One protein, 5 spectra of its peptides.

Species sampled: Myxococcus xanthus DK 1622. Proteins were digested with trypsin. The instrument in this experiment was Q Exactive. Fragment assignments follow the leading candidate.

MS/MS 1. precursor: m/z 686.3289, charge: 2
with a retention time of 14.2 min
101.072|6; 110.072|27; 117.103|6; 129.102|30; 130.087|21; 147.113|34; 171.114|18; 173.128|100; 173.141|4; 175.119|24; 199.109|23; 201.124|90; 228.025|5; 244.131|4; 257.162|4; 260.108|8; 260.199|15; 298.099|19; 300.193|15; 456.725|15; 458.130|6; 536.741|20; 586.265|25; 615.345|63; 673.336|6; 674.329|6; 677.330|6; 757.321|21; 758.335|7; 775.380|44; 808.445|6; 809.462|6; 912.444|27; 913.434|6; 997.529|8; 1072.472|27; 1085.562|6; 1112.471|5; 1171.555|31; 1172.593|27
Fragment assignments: y(1)+ 147.113 | y(2)+ 260.199 | y(6)+ 615.345 | y(7)+ 775.380 | y(8)+ 912.444 | y(8)++ 456.725 | y(9)+ 1072.472 | y(9)++ 536.741 | y(10)+ 1171.555 | y(10)++ 586.265 | b(2)+ 201.124 | b(3)+ 300.193 | b(6)+ 757.321 | b(10)+ 1112.471 | y(1)-H2O+ 129.102 | y(1)-NH3+ 130.087 | a(2)+ 173.128 | precursor-H2O++ 677.330 | VC[+57.0215] internal 260.108 | C[+57.0215]H internal 298.099 | C[+57.0215]HC[+57.0215] internal 458.130 | imm H 110.072
Best hit: TVVC[+57.0215]HC[+57.0215]PGSNLK
Probability correct: 99%

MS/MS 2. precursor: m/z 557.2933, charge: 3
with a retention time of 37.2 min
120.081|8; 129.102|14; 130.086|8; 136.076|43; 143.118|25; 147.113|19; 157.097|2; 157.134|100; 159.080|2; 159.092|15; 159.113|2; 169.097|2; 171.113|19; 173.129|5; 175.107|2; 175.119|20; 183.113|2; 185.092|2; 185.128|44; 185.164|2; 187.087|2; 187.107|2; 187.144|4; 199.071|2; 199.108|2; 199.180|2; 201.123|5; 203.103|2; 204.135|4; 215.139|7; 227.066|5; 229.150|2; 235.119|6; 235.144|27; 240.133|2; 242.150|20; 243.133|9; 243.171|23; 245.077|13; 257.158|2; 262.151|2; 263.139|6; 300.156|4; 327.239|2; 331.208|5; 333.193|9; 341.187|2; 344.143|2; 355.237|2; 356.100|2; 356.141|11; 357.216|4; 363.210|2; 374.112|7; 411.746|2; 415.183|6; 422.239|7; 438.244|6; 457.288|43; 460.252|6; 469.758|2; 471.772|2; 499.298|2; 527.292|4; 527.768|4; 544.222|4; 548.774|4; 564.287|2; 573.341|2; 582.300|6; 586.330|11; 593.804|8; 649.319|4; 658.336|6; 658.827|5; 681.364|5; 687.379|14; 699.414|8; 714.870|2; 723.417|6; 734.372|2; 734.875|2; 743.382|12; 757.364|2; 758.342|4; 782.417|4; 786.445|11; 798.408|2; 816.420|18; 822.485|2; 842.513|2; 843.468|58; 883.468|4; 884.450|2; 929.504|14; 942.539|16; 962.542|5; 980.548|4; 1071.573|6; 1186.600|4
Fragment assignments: y(1)+ 175.119 | y(4)+ 457.288 | y(4)++ 229.150 | y(5)+ 586.330 | y(6)+ 699.414 | y(7)+ 786.445 | y(8)+ 843.468 | y(8)++ 422.239 | y(9)+ 942.539 | y(9)++ 471.772 | y(10)+ 1071.573 | y(11)+ 1186.600 | y(11)++ 593.804 | y(12)++ 658.336 | y(13)++ 714.870 | y(14)++ 743.382 | b(2)+ 185.128 | b(3)+ 242.150 | b(4)+ 355.237 | y(10)-H2O++ 527.292 | y(12)-H2O++ 649.319 | y(14)-H2O++ 734.372 | y(14)-NH3++ 734.875 | a(2)+ 157.134 | a(4)+ 327.239 | VG-CO internal 129.102 | LG-CO internal 143.118 | VG internal 157.097 | LG internal 171.113 | SL-CO internal 173.129 | SL-H2O internal 183.113 | SL internal 201.123 | LE-CO internal 215.139 | ED-H2O internal 227.066 | LE internal 243.133 | ED internal 245.077 | GLE internal 300.156 | DEV internal 344.143 | VGSL internal 357.216 | GLED internal 415.183
Best hit: ALGLEDEVGSLEPGKR
Probability correct: 90%

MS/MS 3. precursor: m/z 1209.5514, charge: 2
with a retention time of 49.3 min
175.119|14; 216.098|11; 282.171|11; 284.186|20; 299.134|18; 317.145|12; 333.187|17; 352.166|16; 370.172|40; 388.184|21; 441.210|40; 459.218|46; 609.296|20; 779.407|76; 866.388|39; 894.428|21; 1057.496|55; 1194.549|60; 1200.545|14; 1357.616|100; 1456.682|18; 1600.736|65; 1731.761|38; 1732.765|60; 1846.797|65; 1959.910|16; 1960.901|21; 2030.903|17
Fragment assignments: y(1)+ 175.119 | y(3)+ 333.187 | y(5)+ 609.296 | y(7)+ 779.407 | y(8)+ 894.428 | y(9)+ 1057.496 | y(10)+ 1194.549 | y(11)+ 1357.616 | y(12)+ 1456.682 | y(14)+ 1600.736 | y(15)+ 1731.761 | y(15)++ 866.388 | y(16)+ 1846.797 | y(17)+ 1959.910 | y(18)+ 2030.903 | b(3)+ 216.098 | b(4)+ 317.145 | b(5)+ 388.184 | b(6)+ 459.218 | b(4)-H2O+ 299.134 | b(5)-H2O+ 370.172 | b(6)-H2O+ 441.210 | precursor-H2O++ 1200.545 | y(15)+ isotope 1732.765 | y(17)+ isotope 1960.901
Best hit: SGATAALDMGSVYHYDAVFESAR
Probability correct: 99%

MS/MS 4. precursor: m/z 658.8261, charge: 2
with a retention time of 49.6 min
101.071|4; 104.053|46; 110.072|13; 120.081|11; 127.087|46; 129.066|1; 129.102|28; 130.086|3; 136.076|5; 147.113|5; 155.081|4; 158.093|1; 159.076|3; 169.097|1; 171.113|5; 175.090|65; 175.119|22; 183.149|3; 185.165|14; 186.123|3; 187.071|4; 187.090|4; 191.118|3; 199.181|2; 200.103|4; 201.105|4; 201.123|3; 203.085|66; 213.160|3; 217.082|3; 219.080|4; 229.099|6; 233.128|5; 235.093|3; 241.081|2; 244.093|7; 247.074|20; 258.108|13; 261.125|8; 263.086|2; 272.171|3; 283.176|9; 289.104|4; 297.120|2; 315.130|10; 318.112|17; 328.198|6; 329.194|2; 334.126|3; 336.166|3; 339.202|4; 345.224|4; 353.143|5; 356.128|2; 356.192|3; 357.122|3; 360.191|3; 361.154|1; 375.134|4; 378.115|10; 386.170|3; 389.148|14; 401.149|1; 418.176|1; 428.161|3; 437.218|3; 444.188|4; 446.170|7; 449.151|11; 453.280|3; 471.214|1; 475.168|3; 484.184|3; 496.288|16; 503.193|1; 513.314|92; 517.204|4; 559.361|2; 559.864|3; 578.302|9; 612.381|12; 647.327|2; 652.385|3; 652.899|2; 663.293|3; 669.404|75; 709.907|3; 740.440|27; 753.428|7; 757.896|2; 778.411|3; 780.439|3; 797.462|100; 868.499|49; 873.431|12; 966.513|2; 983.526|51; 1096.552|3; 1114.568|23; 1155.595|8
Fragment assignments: y(1)+ 175.119 | y(3)+ 345.224 | y(5)+ 513.314 | y(6)+ 612.381 | y(7)+ 669.404 | y(8)+ 740.440 | y(9)+ 797.462 | y(10)+ 868.499 | y(11)+ 983.526 | y(12)+ 1114.568 | b(2)+ 203.085 | b(3)+ 334.126 | b(4)+ 449.151 | y(1)-NH3+ 158.093 | y(3)-NH3+ 328.198 | y(5)-NH3+ 496.288 | y(9)-NH3+ 780.439 | y(12)-H2O+ 1096.552 | a(2)+ 175.090 | AG-CO internal 101.071 | AG internal 129.066 | DA-CO internal 159.076 | PA internal 169.097 | GL internal 171.113 | DA internal 187.071 | AGA internal 200.103 | MD-CO internal 219.080 | MM-CO internal 235.093 | DAG internal 244.093 | MD internal 247.074 | MM internal 263.086 | DAGA internal 315.130 | MDA internal 318.112 | PAGL internal 339.202 | MDAG internal 375.134 | MMD internal 378.115 | imm M 104.053
Best hit: AMMDAGAGVPAGLR
Probability correct: 99%

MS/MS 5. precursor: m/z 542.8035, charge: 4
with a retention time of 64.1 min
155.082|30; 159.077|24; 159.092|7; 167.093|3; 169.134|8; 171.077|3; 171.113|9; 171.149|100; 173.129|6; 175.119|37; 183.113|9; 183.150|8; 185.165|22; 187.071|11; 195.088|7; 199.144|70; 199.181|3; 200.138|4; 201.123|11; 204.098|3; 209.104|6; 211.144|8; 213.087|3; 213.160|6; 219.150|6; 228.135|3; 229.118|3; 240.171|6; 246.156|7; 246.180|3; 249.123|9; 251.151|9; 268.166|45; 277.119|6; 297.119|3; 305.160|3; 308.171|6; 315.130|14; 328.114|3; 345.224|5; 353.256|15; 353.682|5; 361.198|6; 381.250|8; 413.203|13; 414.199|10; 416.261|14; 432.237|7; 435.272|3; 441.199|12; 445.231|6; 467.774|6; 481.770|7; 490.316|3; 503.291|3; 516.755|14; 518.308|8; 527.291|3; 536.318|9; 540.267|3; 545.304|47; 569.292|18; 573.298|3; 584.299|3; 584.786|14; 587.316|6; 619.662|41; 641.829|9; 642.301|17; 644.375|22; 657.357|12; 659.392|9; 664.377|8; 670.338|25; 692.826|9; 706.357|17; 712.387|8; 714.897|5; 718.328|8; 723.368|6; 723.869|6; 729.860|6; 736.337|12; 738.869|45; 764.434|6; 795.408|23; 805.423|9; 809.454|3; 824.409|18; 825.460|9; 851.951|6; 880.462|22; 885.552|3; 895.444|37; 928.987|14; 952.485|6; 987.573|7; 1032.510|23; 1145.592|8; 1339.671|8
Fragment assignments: y(1)+ 175.119 | y(3)+ 435.272 | y(4)+ 536.318 | y(5)+ 664.377 | y(6)+ 824.409 | y(7)+ 895.444 | y(8)+ 1032.510 | y(8)++ 516.755 | y(9)+ 1145.592 | y(9)++ 573.298 | y(10)++ 641.829 | y(11)+ 1339.671 | y(11)++ 670.338 | y(12)++ 738.869 | y(13)++ 795.408 | y(14)++ 851.951 | y(15)++ 880.462 | y(15)+++ 587.316 | y(16)++ 928.987 | y(16)+++ 619.662 | y(17)+++ 657.357 | b(2)+ 199.144 | y(2)-NH3+ 305.160 | y(4)-H2O+ 518.308 | y(12)-H2O++ 729.860 | a(2)+ 171.149 | PG internal 155.082 | HG-CO internal 167.093 | GL internal 171.113 | LP-CO internal 183.150 | VL-CO internal 185.165 | HG internal 195.088 | HA internal 209.104 | LP internal 211.144 | VL internal 213.160 | IH internal 251.151 | LPG internal 268.166 | IHG internal 308.171 | LPGL internal 381.250 | IHGH internal 445.231
Best hit: VVLPGLIHGHLHAC[+57.0215]QTLFR
Probability correct: 99%
Apparently also in the isolation window: DAQVLGLSTDSEFVHHAWR, charge 4, m/z 542.77; its peaks: b(2)+ 187.071 | b(3)+ 315.130 | y(2)+ 361.198 | b(4)+ 414.199 | y(3)+ 432.237 | y(4)+ 569.292 | y(5)+ 706.357 | y(6)+ 805.423 | y(7)+ 952.485

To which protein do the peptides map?
Amidohydrolase domain protein (MXAN_5705, Q1D0I0).

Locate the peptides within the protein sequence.
VVLPGLIHGHLHACQTLFR (54-72), SGATAALDMGSVYHYDAVFESAR (114-136), AMMDAGAGVPAGLR (147-160), TVVCHCPGSNLK (274-285), ALGLEDEVGSLEPGKR (354-369).

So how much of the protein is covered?
The covered part amounts to 84 of 448 residues (19%).